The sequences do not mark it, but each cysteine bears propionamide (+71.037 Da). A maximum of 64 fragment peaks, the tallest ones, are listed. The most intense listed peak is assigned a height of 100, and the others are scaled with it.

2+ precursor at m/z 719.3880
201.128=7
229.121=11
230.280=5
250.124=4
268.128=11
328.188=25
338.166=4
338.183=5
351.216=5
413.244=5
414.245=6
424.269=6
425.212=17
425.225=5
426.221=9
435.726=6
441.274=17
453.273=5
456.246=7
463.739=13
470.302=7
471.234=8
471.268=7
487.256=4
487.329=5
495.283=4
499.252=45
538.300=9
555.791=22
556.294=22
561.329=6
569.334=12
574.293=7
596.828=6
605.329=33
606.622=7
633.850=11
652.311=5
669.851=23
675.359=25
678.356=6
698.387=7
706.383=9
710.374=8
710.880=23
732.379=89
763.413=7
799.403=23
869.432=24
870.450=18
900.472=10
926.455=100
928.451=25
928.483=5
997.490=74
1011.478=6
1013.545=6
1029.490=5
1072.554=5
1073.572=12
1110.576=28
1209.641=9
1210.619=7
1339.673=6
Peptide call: VEVLAGHGHLYSR 99%
Calculated mass: 1436.7524 Da; Precursor error: +6.3 ppm; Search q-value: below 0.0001; Neutral mass: 1436.761 Da
Identified fragments:
926.46,y8
732.38,y6
997.49,y9
499.25,y9++
605.33,y11++
1110.58,y10
675.36,y5
328.19,b3
869.43,y7
669.85,y12++
710.88,parent-NH3++
556.29,y10++ M+1
555.79,y10++
441.27,b4
425.21,y3
463.74,y8++
569.33,b6
229.12,b2
900.47,b9
426.22,y7-H2O++
538.30,y4
706.38,b7
1209.64,y11
710.37,parent-H2O++
471.23,internal-GHLY
763.41,b8
1013.55,b10

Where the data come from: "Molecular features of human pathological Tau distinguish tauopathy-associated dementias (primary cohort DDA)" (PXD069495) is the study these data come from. The sample comes from Homo sapiens. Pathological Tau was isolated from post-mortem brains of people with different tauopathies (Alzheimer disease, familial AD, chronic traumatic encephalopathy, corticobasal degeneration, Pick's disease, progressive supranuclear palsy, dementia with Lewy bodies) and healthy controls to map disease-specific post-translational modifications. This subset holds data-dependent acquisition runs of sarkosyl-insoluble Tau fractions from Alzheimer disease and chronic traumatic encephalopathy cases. Conditions of this sample: material: cerebral cortex; clinical group: chronic traumatic encephalopathy; extract: sarkosyl-insoluble fraction. The protease used was trypsin. Instrument: timsTOF Pro.